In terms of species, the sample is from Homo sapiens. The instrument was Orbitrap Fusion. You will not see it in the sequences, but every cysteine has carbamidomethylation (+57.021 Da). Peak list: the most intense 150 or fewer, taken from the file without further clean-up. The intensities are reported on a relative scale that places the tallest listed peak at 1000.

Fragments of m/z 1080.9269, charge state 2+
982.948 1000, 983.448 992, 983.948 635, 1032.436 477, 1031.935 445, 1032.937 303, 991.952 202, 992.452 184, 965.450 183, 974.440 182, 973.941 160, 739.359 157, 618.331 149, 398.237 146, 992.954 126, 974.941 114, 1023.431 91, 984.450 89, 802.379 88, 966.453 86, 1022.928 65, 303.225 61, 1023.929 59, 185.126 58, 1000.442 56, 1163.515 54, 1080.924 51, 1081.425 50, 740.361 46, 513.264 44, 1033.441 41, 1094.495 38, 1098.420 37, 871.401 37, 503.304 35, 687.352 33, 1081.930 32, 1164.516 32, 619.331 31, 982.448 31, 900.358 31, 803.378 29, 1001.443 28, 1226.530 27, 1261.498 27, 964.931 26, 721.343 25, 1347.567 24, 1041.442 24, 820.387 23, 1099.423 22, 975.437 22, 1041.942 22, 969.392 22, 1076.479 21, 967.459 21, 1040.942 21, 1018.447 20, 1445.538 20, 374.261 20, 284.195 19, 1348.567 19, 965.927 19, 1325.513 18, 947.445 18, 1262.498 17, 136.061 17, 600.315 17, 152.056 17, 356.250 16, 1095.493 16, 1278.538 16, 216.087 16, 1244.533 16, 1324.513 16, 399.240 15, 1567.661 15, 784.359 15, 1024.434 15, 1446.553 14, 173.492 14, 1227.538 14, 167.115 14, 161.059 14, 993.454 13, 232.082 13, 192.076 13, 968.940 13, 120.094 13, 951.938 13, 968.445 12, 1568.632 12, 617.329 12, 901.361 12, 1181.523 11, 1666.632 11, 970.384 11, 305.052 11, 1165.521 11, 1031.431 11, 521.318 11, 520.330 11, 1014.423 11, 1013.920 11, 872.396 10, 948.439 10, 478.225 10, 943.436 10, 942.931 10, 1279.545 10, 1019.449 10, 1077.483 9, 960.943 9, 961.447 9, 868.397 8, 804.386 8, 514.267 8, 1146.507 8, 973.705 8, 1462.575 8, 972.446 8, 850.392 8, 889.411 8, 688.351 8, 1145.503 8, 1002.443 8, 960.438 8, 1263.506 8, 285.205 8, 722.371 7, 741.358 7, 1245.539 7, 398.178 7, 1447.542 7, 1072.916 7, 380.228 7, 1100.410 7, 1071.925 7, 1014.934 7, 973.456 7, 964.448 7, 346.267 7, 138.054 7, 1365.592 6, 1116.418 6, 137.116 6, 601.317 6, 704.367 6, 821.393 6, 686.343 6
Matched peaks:
* 185.126 = y1 +R(+10)
* 284.195 = y2 +V
* 398.237 = y3 +N
* 513.264 = y4 +D
* 739.359 = y6 +PE
* 868.397 = y7 +E
* 965.450 = y8 +P
* 1094.495 = y9 +E
* 1261.498 = y10 +S(ph)
* 303.225 = b2 +R(+10)K(+8)
* 374.261 = b3 +A
* 503.304 = b4 +E
* 618.331 = b5 +D
* 900.358 = b7 +S(ph)D
* 167.115 = y1-18
* 380.228 = y3-18
* 721.343 = y6-18
* 850.392 = y7-18
* 947.445 = y8-18
* 1076.479 = y9-18
* 1163.515 = y10-98
* 1278.538 = y11-98
* 1445.538 = y12-98
* 356.250 = b3-18
* 600.315 = b5-18
* 687.352 = b6-98
* 802.379 = b7-98
* 1098.420 = b9-98
* 1324.513 = b11-98
* 346.267 = a3
* 1031.935 = precursor-98(2+)
* 1071.925 = precursor-18(2+)
* 1080.924 = precursor(2+)
* 399.240 = y3 13C
* 514.267 = y4 13C
* 601.317 = b5-18 13C
* 619.331 = b5 13C
* 688.351 = b6-98 13C
* 740.361 = y6 13C
* 741.358 = y6 13C2
* 803.378 = b7-98 13C
* 804.386 = b7-98 13C2
* 901.361 = b7 13C
* 948.439 = y8-18 13C
* 966.453 = y8 13C
* 967.459 = y8 13C2
* 1032.436 = precursor-98(2+) 13C
* 1032.937 = precursor-98(2+) 13C2
* 1033.441 = precursor-98(2+) 13C3
* 1077.483 = y9-18 13C
* 1081.425 = precursor(2+) 13C
* 1081.930 = precursor(2+) 13C2
* 1095.493 = y9 13C
* 1099.423 = b9-98 13C
* 1100.410 = b9-98 13C2
* 1164.516 = y10-98 13C
* 1165.521 = y10-98 13C2
* 1262.498 = y10 13C
* 1263.506 = y10 13C2
* 1279.545 = y11-98 13C
* 1325.513 = b11-98 13C
* 1446.553 = y12-98 13C
* 1447.542 = y12-98 13C2
Sequence: R(+10)K(+8)AEDS(ph)DS(ph)EPEPEDNVR(+10) (confidence 99%)
Modifications: a heavy SILAC label on R1, a heavy SILAC label on K2, phosphorylation on S6, phosphorylation on S8 and a heavy SILAC label on R17
Formula: C60[13C]18H127N15[15N]10O41P2
Calculated monoisotopic mass: 2159.8404 Da
Intensity explained: 40%
Bond coverage: 13 of 16
Protein: 5'-3' exoribonuclease 2 (XRN2, Q9H0D6)
Protein's organism: Homo sapiens
Order not fixed by the main ion series: R1-K2, S6-D7, P12-E13